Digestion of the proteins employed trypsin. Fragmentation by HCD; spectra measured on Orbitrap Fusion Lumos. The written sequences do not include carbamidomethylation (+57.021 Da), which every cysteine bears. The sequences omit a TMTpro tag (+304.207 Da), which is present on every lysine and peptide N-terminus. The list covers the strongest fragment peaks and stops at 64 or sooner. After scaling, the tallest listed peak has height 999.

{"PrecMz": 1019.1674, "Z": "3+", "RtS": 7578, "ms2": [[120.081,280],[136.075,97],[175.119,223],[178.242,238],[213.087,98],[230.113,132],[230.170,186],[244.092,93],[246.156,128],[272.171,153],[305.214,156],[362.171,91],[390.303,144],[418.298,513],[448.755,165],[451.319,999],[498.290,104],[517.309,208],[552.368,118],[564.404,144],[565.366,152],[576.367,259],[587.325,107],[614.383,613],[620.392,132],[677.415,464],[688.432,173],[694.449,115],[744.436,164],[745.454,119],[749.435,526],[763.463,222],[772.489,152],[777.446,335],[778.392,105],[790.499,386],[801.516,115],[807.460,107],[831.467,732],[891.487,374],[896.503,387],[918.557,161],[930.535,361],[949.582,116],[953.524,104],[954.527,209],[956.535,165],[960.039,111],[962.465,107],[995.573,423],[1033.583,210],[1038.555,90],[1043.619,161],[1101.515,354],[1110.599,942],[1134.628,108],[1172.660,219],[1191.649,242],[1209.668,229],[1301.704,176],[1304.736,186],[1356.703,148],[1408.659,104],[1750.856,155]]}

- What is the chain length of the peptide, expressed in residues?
  The peptide is 21 residues long.

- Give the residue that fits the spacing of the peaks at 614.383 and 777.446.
  Here the gap is 163.063, a match for tyrosine (Y) with its residue mass of 163.063.

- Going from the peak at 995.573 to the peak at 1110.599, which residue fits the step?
  A difference of 115.026 is observed; it matches aspartate (D), residue mass 115.027.

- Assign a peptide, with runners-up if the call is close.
  LTTEFVDVM(ox)GGLDGDM(ox)FNYYK
Assignment confidence: 0.99
Other candidates: -

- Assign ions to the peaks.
  120.081: immonium F, 136.075: immonium Y, 305.214: cleaved tag, 362.171: int. FVD, 390.303: a(1), 418.298: b(1), 451.319: y(1), 614.383: y(2), 620.392: b(3), 749.435: b(4), 777.446: y(3), 891.487: y(4), 896.503: b(5), 995.573: b(6), 1038.555: y(5), 1110.599: b(7), 1191.649: b(8)-H2O, 1209.668: b(8), 1356.703: b(9), 1408.659: y(9)-CH4SO

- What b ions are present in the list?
  b1, b3, b4, b5, b6, b7, b8 and b9.

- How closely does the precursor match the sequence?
  The m/z should be 1019.1690 in theory, so the error is -1.6 ppm.